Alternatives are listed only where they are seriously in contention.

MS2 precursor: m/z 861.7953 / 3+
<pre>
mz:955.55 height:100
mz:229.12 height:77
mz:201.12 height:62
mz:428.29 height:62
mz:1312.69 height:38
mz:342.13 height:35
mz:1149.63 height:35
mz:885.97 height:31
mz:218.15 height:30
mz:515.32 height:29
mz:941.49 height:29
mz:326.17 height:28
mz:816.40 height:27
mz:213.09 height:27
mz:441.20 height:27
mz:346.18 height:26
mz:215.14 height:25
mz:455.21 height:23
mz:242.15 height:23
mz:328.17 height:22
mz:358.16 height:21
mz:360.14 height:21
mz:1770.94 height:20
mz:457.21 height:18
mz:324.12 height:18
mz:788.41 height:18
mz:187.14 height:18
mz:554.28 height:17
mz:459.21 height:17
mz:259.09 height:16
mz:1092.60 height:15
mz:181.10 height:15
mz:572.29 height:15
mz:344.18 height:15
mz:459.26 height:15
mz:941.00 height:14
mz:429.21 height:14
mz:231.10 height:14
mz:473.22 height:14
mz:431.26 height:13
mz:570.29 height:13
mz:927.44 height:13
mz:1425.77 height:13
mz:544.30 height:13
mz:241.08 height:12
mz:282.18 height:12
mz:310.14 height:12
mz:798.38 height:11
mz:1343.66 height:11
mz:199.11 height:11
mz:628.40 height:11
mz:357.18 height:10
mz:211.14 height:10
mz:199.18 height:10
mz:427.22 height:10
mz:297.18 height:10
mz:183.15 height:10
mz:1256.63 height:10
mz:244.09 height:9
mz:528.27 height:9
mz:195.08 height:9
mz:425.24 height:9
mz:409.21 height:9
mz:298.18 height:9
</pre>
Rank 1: VEETLIQPTFIYGHPTEISPLAK (prob. 99%)
Mods: none | Intensity explained: 80% | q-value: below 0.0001 | Neutral mass: 2582.364 Da
Matched peaks:
<pre>
mz:955.55 height:100 id:y9
mz:229.12 height:77 id:b2
mz:201.12 height:62 id:a2
mz:428.29 height:62 id:y4
mz:1312.69 height:38 id:y12
mz:342.13 height:35 id:EET-H2O internal
mz:1149.63 height:35 id:y11
mz:885.97 height:31 id:y16 2+
mz:218.15 height:30 id:y2
mz:515.32 height:29 id:y5
mz:941.49 height:29 id:y17-NH3 2+
mz:326.17 height:28 id:ETL-H2O internal
mz:816.40 height:27 id:?
mz:213.09 height:27 id:ET-H2O internal
mz:441.20 height:27 id:b4-H2O
mz:346.18 height:26 id:PTF internal
mz:215.14 height:25 id:TL internal
mz:455.21 height:23 id:?
mz:242.15 height:23 id:IQ internal
mz:328.17 height:22 id:PTF-H2O internal
mz:358.16 height:21 id:b3
mz:360.14 height:21 id:EET internal
mz:1770.94 height:20 id:y16
mz:457.21 height:18 id:?
mz:324.12 height:18 id:?
mz:788.41 height:18 id:?
mz:187.14 height:18 id:TL-CO internal
mz:554.28 height:17 id:b5-H2O
mz:459.21 height:17 id:b4
mz:259.09 height:16 id:EE internal
mz:1092.60 height:15 id:y10
mz:181.10 height:15 id:PT-H2O internal
mz:572.29 height:15 id:b5
mz:344.18 height:15 id:ETL internal
mz:459.26 height:15 id:PTFI internal
mz:941.00 height:14 id:y17-H2O 2+
mz:429.21 height:14 id:?
mz:231.10 height:14 id:ET internal
mz:473.22 height:14 id:EETL internal
mz:431.26 height:13 id:?
mz:570.29 height:13 id:?
mz:927.44 height:13 id:?
mz:1425.77 height:13 id:y13
mz:544.30 height:13 id:a5
mz:241.08 height:12 id:EE-H2O internal
mz:282.18 height:12 id:PLA internal
mz:310.14 height:12 id:?
mz:798.38 height:11 id:?
mz:1343.66 height:11 id:?
mz:199.11 height:11 id:PT internal
mz:628.40 height:11 id:y6
mz:357.18 height:10 id:?
mz:211.14 height:10 id:PL internal
mz:199.18 height:10 id:?
mz:427.22 height:10 id:EISP internal
mz:297.18 height:10 id:?
mz:183.15 height:10 id:PL-CO internal
mz:1256.63 height:10 id:?
mz:244.09 height:9 id:?
mz:528.27 height:9 id:PTEIS internal
mz:195.08 height:9 id:?
mz:425.24 height:9 id:?
mz:409.21 height:9 id:?
mz:298.18 height:9 id:ISP internal
</pre>

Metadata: Source species: Staphylococcus aureus. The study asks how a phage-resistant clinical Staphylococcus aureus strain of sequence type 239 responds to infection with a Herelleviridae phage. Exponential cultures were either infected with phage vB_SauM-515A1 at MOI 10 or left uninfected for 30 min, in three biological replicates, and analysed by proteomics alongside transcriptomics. The digesting enzyme was trypsin. The peptides were measured on Q Exactive HF.